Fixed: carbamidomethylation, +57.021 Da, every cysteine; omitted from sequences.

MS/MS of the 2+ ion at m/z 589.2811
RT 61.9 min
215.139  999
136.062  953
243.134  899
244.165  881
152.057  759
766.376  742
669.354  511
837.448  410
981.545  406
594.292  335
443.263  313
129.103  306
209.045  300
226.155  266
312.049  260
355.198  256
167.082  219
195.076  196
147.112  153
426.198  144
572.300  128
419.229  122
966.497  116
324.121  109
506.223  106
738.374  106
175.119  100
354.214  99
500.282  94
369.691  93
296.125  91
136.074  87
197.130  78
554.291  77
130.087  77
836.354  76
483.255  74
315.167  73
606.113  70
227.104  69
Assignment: LEVS(ph)PEAQPK (confident)
Modifications: phosphorylation on S4
Molecular formula: C48H81N12O20P
Calculated mass: 1176.5428 Da
Precursor mass error: +4.1 ppm
Intensity explained: 55%
Bond coverage: 7 of 9
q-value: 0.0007
Source protein: Rab11 family-interacting protein 1 (Rab11fip1, E9Q8L9)
Taxon: Mus musculus
Precursor neutral mass: 1176.548 Da
Order taken from the database: L1-E2, A7-Q8
Ion assignments: y1-H2O at 129.103; y1-NH3 at 130.087; y1 at 147.112; a2 at 215.139; y2-H2O at 226.155; int(PE) at 227.104; b2 at 243.134; y2 at 244.165; y3-H2O at 354.214; y3-NH3 at 355.198; y7-H3PO4 2+ at 369.691; y8-H3PO4 2+ at 419.229; int(PEAQ) at 426.198; y4 at 443.263; y5-H2O at 554.291; y5 at 572.300; y6 at 669.354; y7-H3PO4 at 738.374; y7 at 836.354; y8-H3PO4 at 837.448; y9-H3PO4 at 966.497

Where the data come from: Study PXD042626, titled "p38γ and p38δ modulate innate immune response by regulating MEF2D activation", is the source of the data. This one is from Mus musculus. The study asks which substrates the alternative p38 kinases p38γ and p38δ phosphorylate in LPS-stimulated macrophages, using mice expressing kinase-inactive p38γ and lacking p38δ (KIKO), double knockout mice and wild type. Peritoneal macrophages, unstimulated or LPS-stimulated, were compared by phosphoproteomics in triplicate. Digestion enzyme: trypsin. The mass spectrometer was Q Exactive HF.